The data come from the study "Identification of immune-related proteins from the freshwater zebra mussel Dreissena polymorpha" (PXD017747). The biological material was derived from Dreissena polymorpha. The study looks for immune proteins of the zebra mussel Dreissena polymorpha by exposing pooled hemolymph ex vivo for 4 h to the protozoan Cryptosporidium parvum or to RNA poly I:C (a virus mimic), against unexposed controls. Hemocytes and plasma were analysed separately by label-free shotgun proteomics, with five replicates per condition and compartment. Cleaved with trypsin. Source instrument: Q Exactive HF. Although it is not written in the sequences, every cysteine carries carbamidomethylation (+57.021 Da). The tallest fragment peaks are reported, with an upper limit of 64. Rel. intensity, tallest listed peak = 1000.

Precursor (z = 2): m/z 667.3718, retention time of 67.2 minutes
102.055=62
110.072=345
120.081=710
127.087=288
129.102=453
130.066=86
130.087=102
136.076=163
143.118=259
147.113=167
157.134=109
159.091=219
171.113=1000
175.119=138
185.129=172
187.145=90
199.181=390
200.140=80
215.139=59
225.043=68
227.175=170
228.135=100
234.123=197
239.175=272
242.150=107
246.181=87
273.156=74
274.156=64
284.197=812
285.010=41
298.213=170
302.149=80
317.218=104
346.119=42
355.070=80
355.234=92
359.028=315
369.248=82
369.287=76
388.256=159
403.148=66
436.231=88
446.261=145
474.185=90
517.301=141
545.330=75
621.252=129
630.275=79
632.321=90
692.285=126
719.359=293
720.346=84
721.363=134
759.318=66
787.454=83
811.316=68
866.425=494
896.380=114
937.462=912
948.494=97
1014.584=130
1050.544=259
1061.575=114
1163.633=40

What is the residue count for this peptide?
Number of residues: 13.

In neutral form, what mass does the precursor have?
The m/z less the proton mass (1.00728), all multiplied by 2, is 1332.729 Da.

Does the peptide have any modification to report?
No modifications to list.

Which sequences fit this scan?
VALIAFSDEAAVK
Estimated probability: 99%

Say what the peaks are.
m/z 147.11: y1
m/z 246.18: y2
m/z 317.22: y3
m/z 388.26: y4
m/z 517.30: y5
m/z 632.32: y6
m/z 719.36: y7
m/z 866.43: y8
m/z 937.46: y9
m/z 1050.54: y10
m/z 1163.63: y11
m/z 171.11: b2
m/z 284.20: b3
m/z 129.10: y1-H2O
m/z 130.09: y1-NH3
m/z 143.12: a2
m/z 157.13: internal-AL-CO
m/z 185.13: internal-AL
m/z 199.18: internal-LI-CO
m/z 227.18: internal-LI
m/z 242.15: internal-AAV
m/z 298.21: internal-ALI
m/z 369.25: internal-ALIA
m/z 403.15: internal-SDEA
m/z 102.06: imm(E)
m/z 120.08: imm(F)

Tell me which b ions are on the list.
b2 and b3.

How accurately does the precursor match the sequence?
Referenced to the computed m/z of 667.3717, the error is +0.1 ppm.